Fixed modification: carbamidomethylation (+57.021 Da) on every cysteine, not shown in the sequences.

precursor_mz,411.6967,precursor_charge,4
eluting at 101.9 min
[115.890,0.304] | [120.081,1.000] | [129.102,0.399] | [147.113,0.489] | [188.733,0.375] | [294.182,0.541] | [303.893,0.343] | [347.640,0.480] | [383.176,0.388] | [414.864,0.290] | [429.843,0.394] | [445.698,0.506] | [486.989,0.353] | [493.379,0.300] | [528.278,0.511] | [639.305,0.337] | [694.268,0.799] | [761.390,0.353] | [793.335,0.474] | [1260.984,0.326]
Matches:
  TSCHAHVPPESFFK, strong, 90%
Modifications: only the fixed ones; Elemental formula: C74H106N20O21S; Calculated mass: 1642.7562 Da; Precursor error: +0.9 ppm; Matched intensity: 62%; Bond coverage: 6 of 13; From protein: Mucin-2 (Fcgbp, E9Q9C6); Position in protein: 1470-1483; Precursor neutral mass: 1642.758 Da; Stretches of unproven order: T1-H6, P9-E10, S11-F12
Peak labels: 120.081 (immonium F), 129.102 (y(1)-H2O), 147.113 (y(1)), 294.182 (y(2)), 347.640 (b(6)++), 445.698 (b(8)++), 528.278 (y(4)), 639.305 (y(5)-H2O), 694.268 (b(6)), 793.335 (b(7))

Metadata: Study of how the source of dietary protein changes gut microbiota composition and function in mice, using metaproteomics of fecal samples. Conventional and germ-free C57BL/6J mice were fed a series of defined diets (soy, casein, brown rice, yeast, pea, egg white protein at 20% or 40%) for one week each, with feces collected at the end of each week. Experimental condition: strain: C57BL/6J; material: feces; treatment: 20% casein protein diet. The proteins had been digested by trypsin. Instrument: Q Exactive HF; fragmentation: HCD.